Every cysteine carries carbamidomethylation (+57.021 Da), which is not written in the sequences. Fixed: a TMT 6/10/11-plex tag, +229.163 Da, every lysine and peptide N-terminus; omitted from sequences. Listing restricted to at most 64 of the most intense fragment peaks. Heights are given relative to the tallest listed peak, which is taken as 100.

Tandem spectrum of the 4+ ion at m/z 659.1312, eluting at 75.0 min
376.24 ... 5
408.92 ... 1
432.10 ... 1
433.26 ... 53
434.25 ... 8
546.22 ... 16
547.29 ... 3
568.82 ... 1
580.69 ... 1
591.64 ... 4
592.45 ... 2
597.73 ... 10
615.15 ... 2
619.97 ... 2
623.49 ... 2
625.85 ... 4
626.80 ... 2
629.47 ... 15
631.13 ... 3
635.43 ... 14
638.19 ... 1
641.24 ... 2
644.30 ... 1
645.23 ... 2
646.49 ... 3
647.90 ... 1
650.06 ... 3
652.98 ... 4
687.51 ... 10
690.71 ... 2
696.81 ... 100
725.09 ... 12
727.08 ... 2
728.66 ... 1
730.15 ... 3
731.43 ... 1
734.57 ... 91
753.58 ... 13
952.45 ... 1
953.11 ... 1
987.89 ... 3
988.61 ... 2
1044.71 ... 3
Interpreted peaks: y1 at 376.24, y2 at 433.26, y2 iso1 at 434.25, y3 at 546.22, y3 iso1 at 547.29, b14³⁺ at 597.73, b15-H2O³⁺ at 629.47, b15³⁺ at 635.43, b17³⁺ at 696.81, b18³⁺ at 734.57, b19³⁺ at 753.58, b16²⁺ at 987.89, b17²⁺ at 1044.71
Candidate: LSNTLSLDIHENHSLALLGK
Conf.: secure
Modified residues: only the fixed ones
Elemental formula: C111[13C]8H199N29[15N]2O35
Calculated monoisotopic mass: 2632.4954 Da
Share of listed intensity explained: 81%
Backbone bonds with an ion: 6 of 19
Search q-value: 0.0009

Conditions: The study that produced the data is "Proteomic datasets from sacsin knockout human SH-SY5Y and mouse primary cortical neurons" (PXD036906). Species of origin: Mus musculus. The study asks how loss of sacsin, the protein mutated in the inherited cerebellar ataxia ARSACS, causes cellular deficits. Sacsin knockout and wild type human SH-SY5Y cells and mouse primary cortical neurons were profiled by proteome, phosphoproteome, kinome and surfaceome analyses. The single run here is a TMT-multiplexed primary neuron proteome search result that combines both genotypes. The proteins underwent trypsin digestion. Fragmentation used: CID. Low-resolution MS/MS; allow 0.5 m/z on fragment masses.